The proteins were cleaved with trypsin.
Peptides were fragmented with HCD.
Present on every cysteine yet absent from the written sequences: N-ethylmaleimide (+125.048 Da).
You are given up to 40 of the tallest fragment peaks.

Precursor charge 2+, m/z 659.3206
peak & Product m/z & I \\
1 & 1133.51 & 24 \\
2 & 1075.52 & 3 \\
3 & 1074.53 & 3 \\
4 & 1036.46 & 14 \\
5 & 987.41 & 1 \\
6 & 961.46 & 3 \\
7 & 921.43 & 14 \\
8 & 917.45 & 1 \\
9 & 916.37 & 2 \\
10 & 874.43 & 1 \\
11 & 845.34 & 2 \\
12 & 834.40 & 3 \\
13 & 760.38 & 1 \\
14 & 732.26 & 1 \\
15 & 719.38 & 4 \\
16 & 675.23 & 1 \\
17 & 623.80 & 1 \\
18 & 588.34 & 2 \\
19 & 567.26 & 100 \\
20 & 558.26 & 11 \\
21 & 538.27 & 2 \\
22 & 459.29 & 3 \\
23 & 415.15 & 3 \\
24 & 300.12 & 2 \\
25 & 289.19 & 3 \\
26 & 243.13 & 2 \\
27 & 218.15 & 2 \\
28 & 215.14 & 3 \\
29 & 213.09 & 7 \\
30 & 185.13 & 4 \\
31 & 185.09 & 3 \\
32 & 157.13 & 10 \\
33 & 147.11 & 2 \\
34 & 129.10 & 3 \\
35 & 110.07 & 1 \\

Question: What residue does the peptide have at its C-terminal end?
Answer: K, lysine.

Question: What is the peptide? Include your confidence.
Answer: ALPDSDMEGIAAK 99%

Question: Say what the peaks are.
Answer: y1 = 147.11, y2 = 218.15, y3 = 289.19, y5 = 459.29, y6 = 588.34, y7 = 719.38, y8 = 834.40, y9 = 921.43, y10 = 1036.46, y11 = 1133.51, y11^2+ = 567.26, y12^2+ = 623.80, b2 = 185.13, b9 = 916.37, y1-H2O = 129.10, y11-H2O^2+ = 558.26, a2 = 157.13, internal-PD-CO = 185.09, internal-PD = 213.09, internal-PDS = 300.12, internal-PDSD = 415.15, internal-PDSDME = 675.23

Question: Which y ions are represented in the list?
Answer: y1, y2, y3, y5, y6, y7, y8, y9, y10, y11 and y12.

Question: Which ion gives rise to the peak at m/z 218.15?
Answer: m/z 218.15 corresponds to y2, i.e. the last 2 residues (AK), charge 1+.